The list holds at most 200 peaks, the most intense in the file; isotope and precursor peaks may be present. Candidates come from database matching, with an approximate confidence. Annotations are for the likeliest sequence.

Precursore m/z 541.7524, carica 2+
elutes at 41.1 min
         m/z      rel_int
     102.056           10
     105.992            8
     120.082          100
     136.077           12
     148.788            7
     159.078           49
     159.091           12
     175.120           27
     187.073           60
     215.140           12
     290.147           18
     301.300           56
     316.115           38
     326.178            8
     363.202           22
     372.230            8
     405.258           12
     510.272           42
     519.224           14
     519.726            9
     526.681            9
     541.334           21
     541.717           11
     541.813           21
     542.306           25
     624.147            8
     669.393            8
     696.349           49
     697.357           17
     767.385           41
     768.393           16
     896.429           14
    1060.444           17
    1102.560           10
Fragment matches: 175.120 -> y1 +R | 363.202 -> y3 +TS | 510.272 -> y4 +F | 696.349 -> y5 +W | 767.385 -> y6 +A | 896.429 -> y7 +E | 187.073 -> b2 +DA | 316.115 -> b3 +E | 159.078 -> a2 | 102.056 -> E immonium | 120.082 -> F immonium | 159.091 -> W immonium | 697.357 -> y5+i | 768.393 -> y6+i
Proposed sequence: DAEAWFTSR
Confidence in the match: 99%
Mods: none | Formula: C48H67N13O16 | Error: +6.8 ppm | Bond coverage: 6 of 8 | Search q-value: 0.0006 | Taxon: Homo sapiens | Order taken from the database: D1-A2, T7-S8

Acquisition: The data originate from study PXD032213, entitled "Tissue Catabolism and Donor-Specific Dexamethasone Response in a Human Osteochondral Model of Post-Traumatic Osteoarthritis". The specimen is from Homo sapiens. Protease: trypsin. Fragmentation: HCD; instrument: Q Exactive HF-X.